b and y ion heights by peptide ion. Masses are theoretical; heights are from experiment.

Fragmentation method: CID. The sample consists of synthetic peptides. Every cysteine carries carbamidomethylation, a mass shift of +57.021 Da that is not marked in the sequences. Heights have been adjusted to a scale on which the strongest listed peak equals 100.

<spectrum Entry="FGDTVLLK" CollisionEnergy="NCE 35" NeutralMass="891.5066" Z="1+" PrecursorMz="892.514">
<moz>573.3970 633.3243 746.4083 373.2809 520.2402 320.1241 472.3493 688.4240 421.1718 745.4454 260.1969</moz>
<intensity>100 74 65 57 28 25 16 15 11 5 4</intensity>
<annotation>"y5" "b6" "b7" "y3" "b5" "b3" "y4" "y6" "b4" "y7" "y2"</annotation>
</spectrum>

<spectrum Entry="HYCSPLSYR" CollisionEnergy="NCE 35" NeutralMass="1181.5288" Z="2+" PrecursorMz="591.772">
<moz>882.4138 301.1295 1045.4772 722.3832 635.3511 523.2422 548.1922 425.2143 758.3290 274.5997 461.1602 1008.4244 338.1823 361.6952 845.3610</moz>
<intensity>100 41 35 24 11 4 4 3 3 2 2 2 1 1 1</intensity>
<annotation>"y7" "b2" "y8" "y6" "y5" "y8++" "b4" "y3" "b6" "b4++" "b3" "b8" "y2" "y6++" "b7"</annotation>
</spectrum>

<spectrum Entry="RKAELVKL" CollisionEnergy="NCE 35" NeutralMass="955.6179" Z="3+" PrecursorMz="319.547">
<moz>413.2689 132.1019 285.2033 359.2653 472.3493 299.6872 349.2214 260.1969 697.4355 485.2831 130.6021 243.1452 356.2405 598.3671 178.6239 236.6783 301.1996 336.7182</moz>
<intensity>100 32 28 21 21 17 13 11 11 9 6 6 6 6 4 4 4 2</intensity>
<annotation>"b7++" "y1" "b2" "y3" "y4" "b5++" "b6++" "y2" "b6" "b4" "y2++" "b4++" "b3" "b5" "b3++" "y4++" "y5++" "y6++"</annotation>
</spectrum>

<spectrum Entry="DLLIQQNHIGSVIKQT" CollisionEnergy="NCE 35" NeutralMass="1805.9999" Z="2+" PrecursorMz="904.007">
<moz>844.4781 1431.7954 1075.5895 846.4938 732.4250 733.4097 789.9517 1318.7114 845.5091 962.5054 1559.8904 1352.7281 342.2024 376.2191 982.5680 1096.6110 1132.6110 1224.6696 489.3031 780.4489 1219.6429 455.2864 676.8677 716.4014 659.8593 675.4036 711.4036 1465.8121 588.3715 583.3450 825.4465</moz>
<intensity>100 53 36 32 22 20 20 19 18 17 17 15 14 14 12 12 11 10 8 7 7 5 5 5 4 4 4 4 3 2 2</intensity>
<annotation>"b15++" "b13" "b9" "y15++" "y7" "y13++" "y14++" "b12" "y8" "b8" "b14" "y12" "b3" "y3" "y9" "y10" "b10" "y11" "y4" "b14++" "b11" "b4" "y12++" "b13++" "b12++" "y6" "b6" "y13" "y5" "b5" "b7"</annotation>
</spectrum>

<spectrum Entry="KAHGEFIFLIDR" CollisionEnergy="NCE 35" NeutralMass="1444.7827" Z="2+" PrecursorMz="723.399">
<moz>623.8326 1109.5990 659.3511 923.5349 663.3824 1052.5775 776.4665 1271.6783 1246.6578 337.1983 516.3140 783.4148 403.2299 523.2623 930.4832 1043.5673 1156.6514 1317.6949 290.1459 670.3307</moz>
<intensity>100 40 23 17 13 11 9 8 6 4 4 4 3 3 3 3 3 3 2 2</intensity>
<annotation>"y10++" "y9" "y11++" "y7" "y5" "y8" "y6" "b11" "y10" "b3" "y4" "b7" "y3" "b5" "b8" "b9" "b10" "y11" "y2" "b6"</annotation>
</spectrum>

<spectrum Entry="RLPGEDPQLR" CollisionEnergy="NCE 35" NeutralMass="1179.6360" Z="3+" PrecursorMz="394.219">
<moz>257.1608 513.3143 314.6743 334.6718 668.3362 270.1924 553.3093 277.1583 628.3413 383.1981 503.7694 424.2667 447.2274 416.2616 288.2030 379.1956 175.1190 456.2327 367.2452</moz>
<intensity>100 57 40 40 35 27 21 17 14 9 8 7 7 6 5 5 3 3 2</intensity>
<annotation>"y4++" "y4" "y5++" "b6++" "b6" "b2" "b5" "b5++" "y5" "b7++" "b9++" "b4" "b8++" "y3" "y2" "y6++" "y1" "y8++" "b3"</annotation>
</spectrum>

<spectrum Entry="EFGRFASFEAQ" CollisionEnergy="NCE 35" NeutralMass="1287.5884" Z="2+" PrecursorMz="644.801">
<moz>1142.5265 1071.4894 708.3464 942.4468 581.2566 571.7669 795.3784 494.2245 218.1135 347.1561 1012.4847 536.2484 580.2802 490.2408 799.3621 506.7460 277.1183 471.7271 637.3093 398.1928 478.2352 955.4632 354.6768 652.2937 319.1583 334.1397</moz>
<intensity>100 79 69 66 54 50 43 38 33 22 21 17 15 13 13 8 7 5 5 3 3 3 2 2 1 1</intensity>
<annotation>"b10" "b9" "b6" "b8" "y5" "b10++" "b7" "y4" "y2" "y3" "y9" "b9++" "y10++" "b4" "y7" "y9++" "b2" "b8++" "b5" "b7++" "y8++" "y8" "b6++" "y6" "b5++" "b3"</annotation>
</spectrum>

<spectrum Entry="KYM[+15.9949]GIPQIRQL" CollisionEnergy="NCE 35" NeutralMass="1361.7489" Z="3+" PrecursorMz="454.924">
<moz>377.7321 609.3065 529.3456 417.7126 616.3344 416.2616 754.4570 474.2546 305.1569 439.2010 353.6833 657.4042 834.4178 265.1765 496.2224 552.3051 617.8343 434.2742</moz>
<intensity>100 45 16 13 12 10 9 7 5 4 3 3 3 2 2 2 2 1</intensity>
<annotation>"y6++" "b5" "y4" "b7++" "b10++" "y3" "y6" "b8++" "b5++" "b3" "b6++" "y5" "b7" "y4++" "b4" "b9++" "y10++" "y7++"</annotation>
</spectrum>

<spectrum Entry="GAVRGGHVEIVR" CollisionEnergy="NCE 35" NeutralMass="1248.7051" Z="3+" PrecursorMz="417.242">
<moz>516.3140 318.1722 635.3372 387.2714 615.3824 432.2278 367.7065 561.3306 175.1190 488.7698 498.2783 308.1949 405.2350 274.1874 376.7243 511.7963 384.2354 433.7458 538.3040 129.0659 249.6428 441.2568 596.8491 258.6606 228.1343</moz>
<intensity>100 90 52 44 41 26 25 19 16 16 16 12 9 7 7 7 6 6 5 3 3 3 3 2 1</intensity>
<annotation>"y4" "b7++" "b7" "y3" "y5" "b9++" "b8++" "y10++" "y1" "b10++" "b6" "y5++" "y7++" "y2" "y6++" "y9++" "b4" "y8++" "b11++" "b2" "b6++" "b5" "y11++" "y4++" "b3"</annotation>
</spectrum>

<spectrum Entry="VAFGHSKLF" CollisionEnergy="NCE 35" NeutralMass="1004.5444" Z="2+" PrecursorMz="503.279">
<moz>418.2267 407.2653 494.2973 420.7400 453.7452 727.3886 835.4461 688.3777 840.4727 599.2936 279.1703 166.0863 631.3562 316.1818 171.1128 512.2616 344.6925 375.2027 318.1812 364.1979 906.4832</moz>
<intensity>100 70 69 64 34 33 23 22 21 20 18 12 12 10 9 7 6 4 3 3 3</intensity>
<annotation>"y7++" "y3" "y4" "b8++" "y8++" "b7" "y7" "y6" "b8" "b6" "y2" "y1" "y5" "y5++" "b2" "b5" "y6++" "b4" "b3" "b7++" "y8"</annotation>
</spectrum>

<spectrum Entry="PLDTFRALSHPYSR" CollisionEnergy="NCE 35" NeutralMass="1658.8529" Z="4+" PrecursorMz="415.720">
<moz>262.1510 483.9126 522.2671 569.8038 521.6073 445.5703 425.2143 380.2050 211.1441 326.1711 501.2744 1001.5414 365.6978 914.5094 175.1190 457.7584 465.7432 574.2871</moz>
<intensity>100 70 60 30 25 18 15 11 4 4 4 4 2 2 1 1 1 1</intensity>
<annotation>"y2" "y12+++" "y4" "b10++" "y13+++" "y11+++" "y3" "b10+++" "b2" "b3" "b9++" "b9" "b6++" "b8" "y1" "b8++" "y8++" "b5"</annotation>
</spectrum>

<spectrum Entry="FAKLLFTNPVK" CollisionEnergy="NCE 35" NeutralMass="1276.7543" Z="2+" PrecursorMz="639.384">
<moz>818.4771 530.3317 705.3930 931.5612 460.2918 573.3759 558.3246 720.4443 935.5349 565.8502 1131.6561 343.2340 821.4920 457.2769 347.2078 566.3317 1059.6561 516.7975 1130.6932 468.2711 219.1128 1032.5876 411.2496 466.2842</moz>
<intensity>100 71 71 70 49 33 23 15 13 12 12 11 11 10 9 9 8 5 4 3 2 2 1 1</intensity>
<annotation>"y7" "y9++" "y6" "y8" "b4" "b5" "y5" "b6" "b8" "y10++" "b10" "y3" "b7" "y4" "b3" "b10++" "y9" "b9++" "y10" "b8++" "b2" "b9" "b7++" "y8++"</annotation>
</spectrum>

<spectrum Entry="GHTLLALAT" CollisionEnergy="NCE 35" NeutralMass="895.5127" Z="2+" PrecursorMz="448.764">
<moz>389.2345 777.4617 706.4246 375.2238 191.1026 593.3406 353.7159 304.1867 522.3035</moz>
<intensity>100 34 33 16 12 9 6 4 4</intensity>
<annotation>"b8++" "b8" "b7" "y4" "y2" "b6" "b7++" "y3" "b5"</annotation>
</spectrum>